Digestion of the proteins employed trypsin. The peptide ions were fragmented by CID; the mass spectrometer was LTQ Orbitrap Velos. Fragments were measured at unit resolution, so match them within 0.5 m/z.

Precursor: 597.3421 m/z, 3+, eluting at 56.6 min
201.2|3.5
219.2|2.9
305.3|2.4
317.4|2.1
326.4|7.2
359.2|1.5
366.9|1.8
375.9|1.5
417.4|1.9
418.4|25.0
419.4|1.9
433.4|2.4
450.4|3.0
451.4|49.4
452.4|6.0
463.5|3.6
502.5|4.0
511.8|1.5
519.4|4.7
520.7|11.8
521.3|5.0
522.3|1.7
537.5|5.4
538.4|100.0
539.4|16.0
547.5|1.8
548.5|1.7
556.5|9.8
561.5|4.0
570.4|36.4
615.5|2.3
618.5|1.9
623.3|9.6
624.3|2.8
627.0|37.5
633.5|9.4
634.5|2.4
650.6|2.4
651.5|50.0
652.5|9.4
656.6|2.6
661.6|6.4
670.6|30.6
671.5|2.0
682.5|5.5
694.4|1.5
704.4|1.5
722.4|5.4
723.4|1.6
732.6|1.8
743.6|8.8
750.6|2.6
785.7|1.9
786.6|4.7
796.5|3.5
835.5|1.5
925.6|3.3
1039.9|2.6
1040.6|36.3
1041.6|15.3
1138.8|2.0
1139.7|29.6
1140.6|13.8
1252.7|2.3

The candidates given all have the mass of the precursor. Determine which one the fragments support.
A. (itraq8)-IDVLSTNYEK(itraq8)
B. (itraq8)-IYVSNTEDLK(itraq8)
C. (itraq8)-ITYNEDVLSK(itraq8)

(C)

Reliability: almost certain
Fragment annotation: 326.4 y3 2+ | 418.4 b1 | 419.4 b1 iso1 | 451.4 y1 | 452.4 y1 iso1 | 463.5 b5 2+ | 519.4 b2 | 520.7 b6 2+ | 538.4 y2 | 539.4 y2 iso1 | 561.5 b7-H2O 2+ | 570.4 b7 2+ | 627.0 b8 2+ | 633.5 y3-H2O | 651.5 y3 | 652.5 y3 iso1 | 661.6 b9-H2O 2+ | 670.6 b9 2+ | 682.5 b3 | 750.6 y4 | 796.5 b4 | 925.6 b5 | 1040.6 b6 | 1041.6 b6 iso1 | 1139.7 b7 | 1140.6 b7 iso1 | 1252.7 b8